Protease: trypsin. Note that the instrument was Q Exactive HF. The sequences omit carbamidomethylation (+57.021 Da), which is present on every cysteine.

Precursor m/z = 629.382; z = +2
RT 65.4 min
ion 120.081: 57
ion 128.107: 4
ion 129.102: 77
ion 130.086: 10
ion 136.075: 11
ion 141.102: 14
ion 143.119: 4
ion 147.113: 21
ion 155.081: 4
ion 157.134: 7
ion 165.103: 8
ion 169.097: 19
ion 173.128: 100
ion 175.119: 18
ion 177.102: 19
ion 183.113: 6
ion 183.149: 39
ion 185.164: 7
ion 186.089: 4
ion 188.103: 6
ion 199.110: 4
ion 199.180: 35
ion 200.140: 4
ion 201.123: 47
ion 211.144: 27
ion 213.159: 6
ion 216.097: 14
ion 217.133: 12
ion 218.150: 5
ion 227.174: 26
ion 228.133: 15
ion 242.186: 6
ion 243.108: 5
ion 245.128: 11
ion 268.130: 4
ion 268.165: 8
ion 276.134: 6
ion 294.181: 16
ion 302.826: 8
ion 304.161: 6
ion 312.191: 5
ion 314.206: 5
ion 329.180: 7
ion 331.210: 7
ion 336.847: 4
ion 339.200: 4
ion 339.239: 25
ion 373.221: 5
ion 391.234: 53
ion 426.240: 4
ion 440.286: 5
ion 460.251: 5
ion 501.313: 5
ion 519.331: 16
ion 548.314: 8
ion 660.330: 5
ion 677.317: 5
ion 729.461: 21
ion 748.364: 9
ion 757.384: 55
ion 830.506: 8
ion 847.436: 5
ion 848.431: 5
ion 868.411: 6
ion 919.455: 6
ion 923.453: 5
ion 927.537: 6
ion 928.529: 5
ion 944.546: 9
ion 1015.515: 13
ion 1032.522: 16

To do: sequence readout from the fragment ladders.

From precursor m/z 629.382 and charge 2+, the neutral mass comes to 1256.749 Da.

y-ion ladder, read starting at the C-terminus, from H2O plus a proton (19.018):
y1 147.113: +128.095 = K
y2 294.181: +147.068 = F
y3 391.234: +97.053 = P
y4 519.331: +128.097 = K
y6 729.461: +210.130 = maybe L/I + P; order not shown
y7 830.506: +101.045 = T
y8 944.546: +114.040 = N
The whole peptide (MH+) lies 313.21 above the last y ion, matching unidentified residues

Start at 1.007 (a proton) and follow the b series from the N-terminus:
b2 201.123: +200.116 = maybe L/I + S, or T + V; order not shown
b3 314.206: +113.083 = L/I

Sequence with mass gaps: [gap 200.116]LNT[gap 210.130]KPFK. L stands for leucine or isoleucine, which have the same mass.

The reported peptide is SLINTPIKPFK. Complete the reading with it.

200.116: SL, 200.116 by calculation
210.130: PI, 210.137 by calculation
The whole peptide comes to 1256.749 Da, against 1256.749 measured.

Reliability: 99%
Assigned peaks: 120.081 (immonium F), 129.102 (y1-H2O), 130.086 (y1-NH3), 147.113 (y1), 173.128 (a2), 183.113 (b2-H2O), 201.123 (b2), 294.181 (y2), 312.191 (internal-TPI), 314.206 (b3), 329.180 (internal-INT), 373.221 (y3-H2O), 391.234 (y3), 440.286 (internal-TPIK), 519.331 (y4), 729.461 (y6), 830.506 (y7), 927.537 (y8-NH3), 944.546 (y8)
Probably mixed in: KLPAVAMLEER [z=2] - 175.119 (y1), 242.186 (b2), 304.161 (y2), 339.239 (b3), 748.364 (y6), 847.436 (y7), 1015.515 (y9)